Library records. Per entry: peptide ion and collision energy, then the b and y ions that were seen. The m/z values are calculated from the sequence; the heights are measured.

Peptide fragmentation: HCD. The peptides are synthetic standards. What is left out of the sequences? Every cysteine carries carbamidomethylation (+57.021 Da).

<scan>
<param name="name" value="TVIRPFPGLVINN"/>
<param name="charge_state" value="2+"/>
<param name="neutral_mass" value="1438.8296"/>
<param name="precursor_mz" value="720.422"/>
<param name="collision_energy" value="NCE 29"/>
<ms2>
<ion mz="133.061" relInt="15" assignment="y1"/>
<ion mz="201.123" relInt="8" assignment="b2"/>
<ion mz="247.104" relInt="58" assignment="y2"/>
<ion mz="360.188" relInt="17" assignment="y3"/>
<ion mz="434.756" relInt="5" assignment="b8(2+)"/>
<ion mz="470.309" relInt="13" assignment="b4"/>
<ion mz="491.298" relInt="34" assignment="b9(2+)"/>
<ion mz="540.832" relInt="18" assignment="b10(2+)"/>
<ion mz="714.430" relInt="18" assignment="b6"/>
<ion mz="726.414" relInt="5" assignment="y7"/>
<ion mz="868.504" relInt="23" assignment="b8"/>
<ion mz="981.588" relInt="70" assignment="b9"/>
<ion mz="1080.656" relInt="100" assignment="b10"/>
<ion mz="1193.740" relInt="58" assignment="b11"/>
</ms2>
</scan>

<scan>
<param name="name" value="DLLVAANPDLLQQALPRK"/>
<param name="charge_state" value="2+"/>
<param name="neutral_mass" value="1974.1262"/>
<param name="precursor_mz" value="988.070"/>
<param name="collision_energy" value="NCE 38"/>
<ms2>
<ion mz="229.118" relInt="100" assignment="b2"/>
<ion mz="303.214" relInt="2" assignment="y2"/>
<ion mz="342.202" relInt="72" assignment="b3"/>
<ion mz="400.267" relInt="23" assignment="y3"/>
<ion mz="441.271" relInt="14" assignment="b4"/>
<ion mz="512.308" relInt="8" assignment="b5"/>
<ion mz="513.351" relInt="6" assignment="y4"/>
<ion mz="583.345" relInt="3" assignment="b6"/>
<ion mz="584.388" relInt="8" assignment="y5"/>
<ion mz="639.880" relInt="3" assignment="y11(2+)"/>
<ion mz="697.388" relInt="1" assignment="b7"/>
<ion mz="712.446" relInt="9" assignment="y6"/>
<ion mz="840.505" relInt="12" assignment="y7"/>
<ion mz="953.589" relInt="10" assignment="y8"/>
<ion mz="1066.673" relInt="29" assignment="y9"/>
<ion mz="1181.700" relInt="5" assignment="y10"/>
<ion mz="1278.753" relInt="48" assignment="y11"/>
<ion mz="1392.796" relInt="14" assignment="y12"/>
<ion mz="1463.833" relInt="15" assignment="y13"/>
<ion mz="1534.870" relInt="19" assignment="y14"/>
<ion mz="1633.938" relInt="4" assignment="y15"/>
</ms2>
</scan>

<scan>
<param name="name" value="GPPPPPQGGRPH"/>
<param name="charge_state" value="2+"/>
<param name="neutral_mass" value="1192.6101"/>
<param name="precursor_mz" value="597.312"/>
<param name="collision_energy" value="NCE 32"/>
<ms2>
<ion mz="155.081" relInt="52" assignment="b2"/>
<ion mz="252.134" relInt="29" assignment="b3"/>
<ion mz="349.187" relInt="16" assignment="b4"/>
<ion mz="423.222" relInt="49" assignment="y8(2+)"/>
<ion mz="471.749" relInt="24" assignment="y9(2+)"/>
<ion mz="520.275" relInt="79" assignment="y10(2+)"/>
<ion mz="748.385" relInt="16" assignment="y7"/>
<ion mz="845.438" relInt="55" assignment="y8"/>
<ion mz="942.490" relInt="100" assignment="y9"/>
<ion mz="1039.543" relInt="96" assignment="y10"/>
</ms2>
</scan>

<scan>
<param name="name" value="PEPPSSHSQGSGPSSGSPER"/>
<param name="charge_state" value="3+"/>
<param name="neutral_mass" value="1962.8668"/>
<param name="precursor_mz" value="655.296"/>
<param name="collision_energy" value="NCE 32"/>
<ms2>
<ion mz="175.119" relInt="3" assignment="y1"/>
<ion mz="227.103" relInt="33" assignment="b2"/>
<ion mz="324.155" relInt="1" assignment="b3"/>
<ion mz="401.214" relInt="3" assignment="y3"/>
<ion mz="408.696" relInt="11" assignment="y8(2+)"/>
<ion mz="410.185" relInt="1" assignment="b8(2+)"/>
<ion mz="437.207" relInt="3" assignment="y9(2+)"/>
<ion mz="488.246" relInt="2" assignment="y4"/>
<ion mz="545.268" relInt="8" assignment="y5"/>
<ion mz="595.272" relInt="1" assignment="b6"/>
<ion mz="616.779" relInt="1" assignment="y13(2+)"/>
<ion mz="623.278" relInt="1" assignment="b13(2+)"/>
<ion mz="632.300" relInt="9" assignment="y6"/>
<ion mz="685.308" relInt="3" assignment="y14(2+)"/>
<ion mz="719.332" relInt="7" assignment="y7"/>
<ion mz="728.824" relInt="1" assignment="y15(2+)"/>
<ion mz="772.340" relInt="3" assignment="y16(2+)"/>
<ion mz="816.385" relInt="8" assignment="y8"/>
<ion mz="820.867" relInt="20" assignment="y17(2+)"/>
<ion mz="869.393" relInt="100" assignment="y18(2+)"/>
<ion mz="873.406" relInt="8" assignment="y9"/>
<ion mz="933.914" relInt="2" assignment="y19(2+)"/>
<ion mz="960.438" relInt="3" assignment="y10"/>
<ion mz="1017.460" relInt="8" assignment="y11"/>
<ion mz="1145.518" relInt="2" assignment="y12"/>
<ion mz="1232.550" relInt="3" assignment="y13"/>
</ms2>
</scan>

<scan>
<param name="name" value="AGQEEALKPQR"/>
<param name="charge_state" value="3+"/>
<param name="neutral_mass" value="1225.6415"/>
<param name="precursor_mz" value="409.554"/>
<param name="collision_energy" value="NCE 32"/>
<ms2>
<ion mz="129.066" relInt="39" assignment="b2"/>
<ion mz="175.119" relInt="46" assignment="y1"/>
<ion mz="303.178" relInt="8" assignment="y2"/>
<ion mz="356.727" relInt="19" assignment="y6(2+)"/>
<ion mz="400.230" relInt="100" assignment="y3"/>
<ion mz="421.248" relInt="13" assignment="y7(2+)"/>
<ion mz="485.769" relInt="29" assignment="y8(2+)"/>
<ion mz="528.325" relInt="37" assignment="y4"/>
<ion mz="549.799" relInt="12" assignment="y9(2+)"/>
<ion mz="578.309" relInt="65" assignment="y10(2+)"/>
<ion mz="641.409" relInt="25" assignment="y5"/>
<ion mz="712.446" relInt="25" assignment="y6"/>
<ion mz="841.489" relInt="17" assignment="y7"/>
<ion mz="970.532" relInt="12" assignment="y8"/>
</ms2>
</scan>

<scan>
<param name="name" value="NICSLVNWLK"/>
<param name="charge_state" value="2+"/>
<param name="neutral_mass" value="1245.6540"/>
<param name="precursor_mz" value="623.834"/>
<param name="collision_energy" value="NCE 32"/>
<ms2>
<ion mz="147.113" relInt="11" assignment="y1"/>
<ion mz="228.134" relInt="34" assignment="b2"/>
<ion mz="260.197" relInt="9" assignment="y2"/>
<ion mz="388.165" relInt="13" assignment="b3"/>
<ion mz="446.276" relInt="14" assignment="y3"/>
<ion mz="475.197" relInt="2" assignment="b4"/>
<ion mz="510.271" relInt="8" assignment="y8(2+)"/>
<ion mz="560.319" relInt="28" assignment="y4"/>
<ion mz="566.813" relInt="1" assignment="y9(2+)"/>
<ion mz="588.281" relInt="1" assignment="b5"/>
<ion mz="659.388" relInt="26" assignment="y5"/>
<ion mz="687.349" relInt="1" assignment="b6"/>
<ion mz="772.472" relInt="14" assignment="y6"/>
<ion mz="859.504" relInt="42" assignment="y7"/>
<ion mz="987.472" relInt="1" assignment="b8"/>
<ion mz="1019.534" relInt="100" assignment="y8"/>
<ion mz="1132.618" relInt="1" assignment="y9"/>
</ms2>
</scan>

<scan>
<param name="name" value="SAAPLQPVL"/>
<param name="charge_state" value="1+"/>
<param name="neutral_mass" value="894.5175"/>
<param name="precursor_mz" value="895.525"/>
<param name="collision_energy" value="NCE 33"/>
<ms2>
<ion mz="132.102" relInt="2" assignment="y1"/>
<ion mz="159.076" relInt="16" assignment="b2"/>
<ion mz="230.114" relInt="28" assignment="b3"/>
<ion mz="231.170" relInt="37" assignment="y2"/>
<ion mz="327.166" relInt="57" assignment="b4"/>
<ion mz="328.223" relInt="100" assignment="y3"/>
<ion mz="440.250" relInt="54" assignment="b5"/>
<ion mz="456.282" relInt="20" assignment="y4"/>
<ion mz="568.309" relInt="38" assignment="b6"/>
<ion mz="665.362" relInt="4" assignment="b7"/>
<ion mz="666.419" relInt="36" assignment="y6"/>
<ion mz="737.456" relInt="8" assignment="y7"/>
<ion mz="764.430" relInt="2" assignment="b8"/>
</ms2>
</scan>

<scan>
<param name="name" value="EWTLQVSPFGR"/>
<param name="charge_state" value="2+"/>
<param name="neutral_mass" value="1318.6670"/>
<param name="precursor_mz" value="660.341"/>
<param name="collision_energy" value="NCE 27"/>
<ms2>
<ion mz="175.119" relInt="2" assignment="y1"/>
<ion mz="232.140" relInt="5" assignment="y2"/>
<ion mz="282.150" relInt="1" assignment="y5(2+)"/>
<ion mz="316.129" relInt="19" assignment="b2"/>
<ion mz="379.209" relInt="2" assignment="y3"/>
<ion mz="395.714" relInt="4" assignment="y7(2+)"/>
<ion mz="417.177" relInt="20" assignment="b3"/>
<ion mz="452.256" relInt="2" assignment="y8(2+)"/>
<ion mz="476.262" relInt="42" assignment="y4"/>
<ion mz="502.780" relInt="2" assignment="y9(2+)"/>
<ion mz="530.261" relInt="5" assignment="b4"/>
<ion mz="563.294" relInt="100" assignment="y5"/>
<ion mz="595.819" relInt="2" assignment="y10(2+)"/>
<ion mz="658.320" relInt="6" assignment="b5"/>
<ion mz="662.362" relInt="89" assignment="y6"/>
<ion mz="757.388" relInt="5" assignment="b6"/>
<ion mz="790.421" relInt="88" assignment="y7"/>
<ion mz="844.420" relInt="1" assignment="b7"/>
<ion mz="903.505" relInt="34" assignment="y8"/>
<ion mz="1004.552" relInt="52" assignment="y9"/>
</ms2>
</scan>

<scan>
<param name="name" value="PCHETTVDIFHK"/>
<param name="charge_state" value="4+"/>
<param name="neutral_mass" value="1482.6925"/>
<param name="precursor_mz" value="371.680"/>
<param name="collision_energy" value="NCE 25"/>
<ms2>
<ion mz="142.589" relInt="2" assignment="y2(2+)"/>
<ion mz="147.113" relInt="9" assignment="y1"/>
<ion mz="198.078" relInt="12" assignment="b3(2+)"/>
<ion mz="216.124" relInt="12" assignment="y3(2+)"/>
<ion mz="258.091" relInt="3" assignment="b2"/>
<ion mz="262.600" relInt="12" assignment="b4(2+)"/>
<ion mz="272.666" relInt="38" assignment="y4(2+)"/>
<ion mz="284.172" relInt="36" assignment="y2"/>
<ion mz="313.124" relInt="17" assignment="b5(2+)"/>
<ion mz="330.179" relInt="8" assignment="y5(2+)"/>
<ion mz="363.647" relInt="26" assignment="b6(2+)"/>
<ion mz="379.713" relInt="8" assignment="y6(2+)"/>
<ion mz="395.150" relInt="15" assignment="b3"/>
<ion mz="413.182" relInt="8" assignment="b7(2+)"/>
<ion mz="430.237" relInt="9" assignment="y7(2+)"/>
<ion mz="431.240" relInt="80" assignment="y3"/>
<ion mz="446.536" relInt="3" assignment="b11(3+)"/>
<ion mz="462.887" relInt="8" assignment="y11(3+)"/>
<ion mz="470.695" relInt="100" assignment="b8(2+)"/>
<ion mz="480.761" relInt="4" assignment="y8(2+)"/>
<ion mz="524.192" relInt="7" assignment="b4"/>
<ion mz="527.237" relInt="2" assignment="b9(2+)"/>
<ion mz="544.324" relInt="15" assignment="y4"/>
<ion mz="625.240" relInt="9" assignment="b5"/>
<ion mz="659.351" relInt="34" assignment="y5"/>
<ion mz="726.288" relInt="14" assignment="b6"/>
<ion mz="758.420" relInt="9" assignment="y6"/>
<ion mz="859.467" relInt="2" assignment="y7"/>
<ion mz="940.383" relInt="12" assignment="b8"/>
</ms2>
</scan>